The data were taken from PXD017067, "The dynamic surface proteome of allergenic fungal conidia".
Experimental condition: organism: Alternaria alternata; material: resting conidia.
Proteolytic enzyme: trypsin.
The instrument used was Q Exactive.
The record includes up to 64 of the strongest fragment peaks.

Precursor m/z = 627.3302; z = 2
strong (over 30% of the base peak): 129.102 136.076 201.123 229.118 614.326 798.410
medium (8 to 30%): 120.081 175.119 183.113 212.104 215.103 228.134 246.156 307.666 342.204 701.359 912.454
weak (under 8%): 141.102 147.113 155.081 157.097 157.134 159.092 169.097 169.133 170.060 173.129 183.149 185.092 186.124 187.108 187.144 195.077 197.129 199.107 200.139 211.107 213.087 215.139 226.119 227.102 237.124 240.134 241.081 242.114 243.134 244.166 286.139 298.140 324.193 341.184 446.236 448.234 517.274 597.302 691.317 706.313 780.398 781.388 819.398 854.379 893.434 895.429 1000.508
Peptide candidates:
  DLLNPSPAAEAR	0.99
Modifications: none | Chemical formula: C53H88N16O19 | Theoretical neutral mass: 1252.6412 Da | Share of listed intensity explained: 60% | Bond coverage: 9 of 11 | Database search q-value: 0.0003 | Measured neutral mass: 1252.646 Da | Termini: one end was not made by the enzyme | Order not shown by the fragments: D1-L2, A9-E10
Peak identities: 798.410 y8, 201.123 a2, 229.118 b2, 614.326 y6, 912.454 y9, 246.156 y2, 175.119 y1, 228.134 int LN, 307.666 y6^2, 701.359 y7, 342.204 b3, 212.104 int NP, 185.092 int PS, 780.398 y8-H2O, 781.388 y8-NH3, 240.134 int PAA, 169.097 int PA, 157.097 int PS-CO, 141.102 int PA-CO, 895.429 y9-NH3, 211.107 b2-H2O, 446.236 y4, 517.274 y5, 200.139 int LN-CO, 597.302 y6-NH3, 324.193 b3-H2O